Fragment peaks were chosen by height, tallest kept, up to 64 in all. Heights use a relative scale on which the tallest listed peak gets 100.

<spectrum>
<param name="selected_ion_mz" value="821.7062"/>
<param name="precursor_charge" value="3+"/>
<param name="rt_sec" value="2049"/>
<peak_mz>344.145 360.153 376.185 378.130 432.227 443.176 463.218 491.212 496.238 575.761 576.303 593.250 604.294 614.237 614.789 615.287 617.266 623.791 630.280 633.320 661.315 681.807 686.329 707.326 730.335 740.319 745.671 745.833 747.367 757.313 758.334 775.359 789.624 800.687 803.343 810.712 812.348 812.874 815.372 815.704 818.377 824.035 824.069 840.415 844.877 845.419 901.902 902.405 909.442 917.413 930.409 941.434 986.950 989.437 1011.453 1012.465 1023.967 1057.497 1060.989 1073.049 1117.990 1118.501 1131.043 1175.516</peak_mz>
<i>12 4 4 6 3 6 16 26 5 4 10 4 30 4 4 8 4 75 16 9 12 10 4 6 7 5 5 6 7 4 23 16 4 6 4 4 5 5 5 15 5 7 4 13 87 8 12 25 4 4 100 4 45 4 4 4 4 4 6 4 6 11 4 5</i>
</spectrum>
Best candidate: LDDFLGNPTEDPHGDPIPDAN(+0.98)GR (confidence 0.90)
Modified residues: deamidation on N21
Formula: C105H155N29O40
Calculated monoisotopic mass: 2462.0986 Da
Precursor mass error: -0.7 ppm
Matched intensity: 81%
Bond coverage: 12 of 22
Assignments: 344.145 = b3+; 376.185 = int DFL; 378.130 = int DDF; 443.176 = int PTED; 463.218 = a4+; 491.212 = b4+; 576.303 = a5+; 604.294 = b5+; 614.789 = y12-H2O++; 615.287 = y12-NH3++; 623.791 = y12++; 630.280 = y6+; 633.320 = a6+; 661.315 = b6+; 707.326 = y20+++; 745.671 = y21+++; 745.833 = y14++; 747.367 = a7+; 758.334 = b7-NH3+; 775.359 = b7+; 803.343 = b15-H2O++; 812.348 = b15++; 815.704 = precursor-H2O+++; 840.415 = y8+; 844.877 = y16++; 901.902 = y17++; 902.405 = y17++ isotope; 917.413 = b17++; 930.409 = y18++; 986.950 = y19++; 1012.465 = y10+; 1117.990 = y21++; 1118.501 = y21++ isotope; 1175.516 = y22++

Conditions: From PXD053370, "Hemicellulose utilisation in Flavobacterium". The sample material stems from Flavobacterium sp. F52. Recorded for this sample: strain: DSM2064 (UW101); material: whole cells; medium: minimal A medium with glucose. Digestion of the proteins employed trypsin. The instrument used was Orbitrap Fusion.